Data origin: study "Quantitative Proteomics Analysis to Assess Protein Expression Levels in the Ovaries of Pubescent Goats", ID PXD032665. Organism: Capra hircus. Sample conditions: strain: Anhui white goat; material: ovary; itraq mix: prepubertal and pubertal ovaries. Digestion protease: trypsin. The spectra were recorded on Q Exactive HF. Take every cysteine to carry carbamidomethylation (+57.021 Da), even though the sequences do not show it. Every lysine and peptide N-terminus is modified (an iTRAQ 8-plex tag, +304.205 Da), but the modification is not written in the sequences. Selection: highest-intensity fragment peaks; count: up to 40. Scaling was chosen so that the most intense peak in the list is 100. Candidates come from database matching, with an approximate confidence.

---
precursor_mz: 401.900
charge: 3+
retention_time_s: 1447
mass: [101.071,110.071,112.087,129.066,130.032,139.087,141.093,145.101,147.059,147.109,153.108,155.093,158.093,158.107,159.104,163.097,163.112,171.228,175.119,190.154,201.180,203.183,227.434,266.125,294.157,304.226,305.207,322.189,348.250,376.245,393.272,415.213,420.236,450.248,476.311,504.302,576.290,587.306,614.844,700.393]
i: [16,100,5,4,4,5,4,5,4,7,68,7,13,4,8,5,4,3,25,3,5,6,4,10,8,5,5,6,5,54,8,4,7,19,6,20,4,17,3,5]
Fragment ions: immonium Q (101.071); immonium H (110.071); immonium R-17 (112.087); y1-17 (158.093); y1 (175.119); HQ internal (266.125); y4^2 (294.157); y2 (322.189); a1 (348.250); b1 (376.245); y3 (450.248); a2 (476.311); b2 (504.302); y4 (587.306); y5 (700.393)
Possible sequences:
- AQIHQFR - 99%
Modified residues: only the fixed ones; Chemical formula: C47[13C]7H86N17[15N]O13; Matched intensity: 63%; Cleavages seen: 6 of 6; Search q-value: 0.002; Protein's organism: Capra hircus; Precursor neutral mass: 1202.678 Da; Order taken from the database: none